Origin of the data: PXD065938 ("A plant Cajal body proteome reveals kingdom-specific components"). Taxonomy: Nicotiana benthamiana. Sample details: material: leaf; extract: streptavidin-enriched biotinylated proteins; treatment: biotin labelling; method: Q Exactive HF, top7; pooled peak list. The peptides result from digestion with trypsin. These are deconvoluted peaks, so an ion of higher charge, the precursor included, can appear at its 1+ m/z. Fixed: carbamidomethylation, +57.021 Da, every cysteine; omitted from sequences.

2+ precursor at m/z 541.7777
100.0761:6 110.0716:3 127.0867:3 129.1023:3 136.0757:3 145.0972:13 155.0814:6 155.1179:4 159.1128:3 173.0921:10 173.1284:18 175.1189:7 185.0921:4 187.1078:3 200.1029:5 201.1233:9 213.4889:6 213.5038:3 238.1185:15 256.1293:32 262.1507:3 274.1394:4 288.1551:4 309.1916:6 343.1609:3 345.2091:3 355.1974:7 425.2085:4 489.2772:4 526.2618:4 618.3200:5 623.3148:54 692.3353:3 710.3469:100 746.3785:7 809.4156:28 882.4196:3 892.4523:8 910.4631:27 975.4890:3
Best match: ATTVSPTYSR (99%)
Elemental formula: C46H75N13O17
Precursor neutral mass: 1081.541 Da
Order not shown by the fragments: A1-T2, T7-Y8
Peak identities:
100.0761 6 none
110.0716 3 none
127.0867 3 none
129.1023 3 none
136.0757 3 immonium Y
145.0972 13 a2
155.0814 6 b2-H2O
155.1179 4 none
159.1128 3 int VS-CO
173.0921 10 b2
173.1284 18 int TV-CO
175.1189 7 y1
185.0921 4 int SP
187.1078 3 int VS
200.1029 5 none
201.1233 9 int TV
213.4889 6 none
213.5038 3 none
238.1185 15 none
256.1293 32 b3-H2O
262.1507 3 y2
274.1394 4 b3
288.1551 4 int TVS
309.1916 6 none
343.1609 3 none
345.2091 3 none
355.1974 7 b4-H2O
425.2085 4 none
489.2772 4 none
526.2618 4 y4
618.3200 5 none
623.3148 54 y5
692.3353 3 y6-H2O
710.3469 100 y6
746.3785 7 none
809.4156 28 y7
882.4196 3 none
892.4523 8 y8-H2O
910.4631 27 y8
975.4890 3 none